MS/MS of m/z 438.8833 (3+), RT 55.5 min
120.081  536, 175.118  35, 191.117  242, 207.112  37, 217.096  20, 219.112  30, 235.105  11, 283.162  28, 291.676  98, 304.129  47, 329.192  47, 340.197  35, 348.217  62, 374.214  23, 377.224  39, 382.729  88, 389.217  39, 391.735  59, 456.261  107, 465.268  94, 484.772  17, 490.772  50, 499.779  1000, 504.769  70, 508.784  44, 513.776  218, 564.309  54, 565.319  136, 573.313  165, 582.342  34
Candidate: AFS[+79.9663]FSLPRPGR (confidence 75%); alternatively AFSFS[+79.9663]LPRPGR (confidence 25%)
Same sequence; the site is what is uncertain.
Protein: RAS guanyl-releasing protein 2 (RASGRP2, Q7LDG7)
Location: 574-584
Measured neutral mass: 1313.628 Da
Fragment matches (first sequence):
mz,ion
120.081,immonium F
175.118,y1
191.117,a2
207.112,int(FS-CO)
217.096,int(FS-H2O)
219.112,b2
235.105,int(FS)
283.162,y5-NH3^2+
291.676,y5^2+
329.192,y3
348.217,y6^2+
382.729,y7-H2O^2+
391.735,y7^2+
456.261,y8-H2O^2+
465.268,y8^2+
499.779,y9-H3PO4^2+
565.319,y5-NH3
573.313,y10-H3PO4^2+
582.342,y5

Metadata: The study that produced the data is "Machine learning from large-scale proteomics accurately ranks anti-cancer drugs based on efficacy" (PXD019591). The sample was obtained from Homo sapiens. Sample details: material: cancer cell line. The protein sample was treated with trypsin for digestion. These spectra were measured on Q Exactive Plus.